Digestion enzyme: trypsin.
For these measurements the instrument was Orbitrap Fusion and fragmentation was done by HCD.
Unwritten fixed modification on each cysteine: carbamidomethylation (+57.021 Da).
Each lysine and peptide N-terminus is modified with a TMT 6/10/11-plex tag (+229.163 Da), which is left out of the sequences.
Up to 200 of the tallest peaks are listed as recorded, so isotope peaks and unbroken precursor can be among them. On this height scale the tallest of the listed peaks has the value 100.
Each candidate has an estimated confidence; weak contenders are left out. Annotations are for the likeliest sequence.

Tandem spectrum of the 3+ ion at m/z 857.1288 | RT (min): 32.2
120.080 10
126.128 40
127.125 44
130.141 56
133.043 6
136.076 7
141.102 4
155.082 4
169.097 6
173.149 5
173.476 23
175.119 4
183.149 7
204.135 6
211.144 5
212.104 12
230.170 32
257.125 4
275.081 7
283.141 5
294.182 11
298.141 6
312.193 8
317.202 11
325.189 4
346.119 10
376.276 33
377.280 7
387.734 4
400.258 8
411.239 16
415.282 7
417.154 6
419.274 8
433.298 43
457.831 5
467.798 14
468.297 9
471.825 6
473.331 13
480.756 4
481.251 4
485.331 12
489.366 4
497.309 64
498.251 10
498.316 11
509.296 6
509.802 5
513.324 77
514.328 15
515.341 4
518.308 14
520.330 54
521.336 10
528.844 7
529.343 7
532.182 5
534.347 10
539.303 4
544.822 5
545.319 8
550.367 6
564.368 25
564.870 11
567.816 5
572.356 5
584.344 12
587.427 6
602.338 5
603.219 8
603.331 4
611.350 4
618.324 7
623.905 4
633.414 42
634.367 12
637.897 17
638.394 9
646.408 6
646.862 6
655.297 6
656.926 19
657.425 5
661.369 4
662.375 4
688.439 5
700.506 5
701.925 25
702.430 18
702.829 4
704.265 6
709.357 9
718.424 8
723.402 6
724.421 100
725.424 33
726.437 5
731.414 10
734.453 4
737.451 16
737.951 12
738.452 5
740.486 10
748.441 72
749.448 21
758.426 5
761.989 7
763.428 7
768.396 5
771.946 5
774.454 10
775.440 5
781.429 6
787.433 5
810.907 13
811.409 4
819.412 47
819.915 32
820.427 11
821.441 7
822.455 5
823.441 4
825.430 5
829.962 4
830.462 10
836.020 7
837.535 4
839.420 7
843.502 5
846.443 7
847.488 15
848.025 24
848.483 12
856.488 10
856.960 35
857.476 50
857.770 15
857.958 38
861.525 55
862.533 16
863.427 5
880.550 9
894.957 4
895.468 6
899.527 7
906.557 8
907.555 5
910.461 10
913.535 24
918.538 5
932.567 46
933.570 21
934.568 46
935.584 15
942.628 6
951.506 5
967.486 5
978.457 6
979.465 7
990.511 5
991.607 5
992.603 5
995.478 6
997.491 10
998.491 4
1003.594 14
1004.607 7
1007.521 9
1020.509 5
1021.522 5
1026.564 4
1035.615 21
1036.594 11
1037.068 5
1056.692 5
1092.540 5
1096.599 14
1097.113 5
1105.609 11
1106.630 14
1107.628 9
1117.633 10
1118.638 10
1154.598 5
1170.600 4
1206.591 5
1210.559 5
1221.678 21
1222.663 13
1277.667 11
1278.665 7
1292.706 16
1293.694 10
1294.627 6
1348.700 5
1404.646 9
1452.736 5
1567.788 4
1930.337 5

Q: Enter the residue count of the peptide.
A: Peptide length = 21 residues.

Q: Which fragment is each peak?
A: y1 +K at 376.276; y2 +G at 433.298; y3 +S at 520.330; y4 +L at 633.414; y5 +D at 748.441; y6 +L at 861.525; y7 +A at 932.567; y8 +A at 1003.594; y9 +N at 1117.633; y10 +C at 1277.667; y11 +A at 1348.700; b1 +S at 317.202; b3 +PV at 513.324; b5 +PN at 724.421; b10 at 1221.678; b11 +A at 1292.706; b12 +C at 1452.736; y5-NH3 at 731.414; y18-NH3^2+ at 1020.509; a3 at 485.331; internal-PL-CO at 183.149; internal-PL at 211.144; internal-PN at 212.104; internal-NAA at 257.125; internal-CN at 275.081; internal-PVP at 294.182; internal-PLT at 312.193; internal-NPL at 325.189; internal-ACN at 346.119; internal-ACNA at 417.154; Imm-C(cam) at 133.043; tag ion at 230.170; reporter ion at 126.128; reporter ion at 127.125; reporter ion at 130.141; y1 13C at 377.280; b3 13C at 514.328; y3 13C at 521.336; b5 13C at 725.424; y5 13C at 749.448; y6 13C at 862.533; y7 13C at 933.570; y9 13C at 1118.638; y10 13C at 1278.665

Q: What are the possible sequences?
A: SPVPNPLTADACNAALDLSGK
Probability correct: 99%

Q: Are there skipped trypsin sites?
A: No missed sites.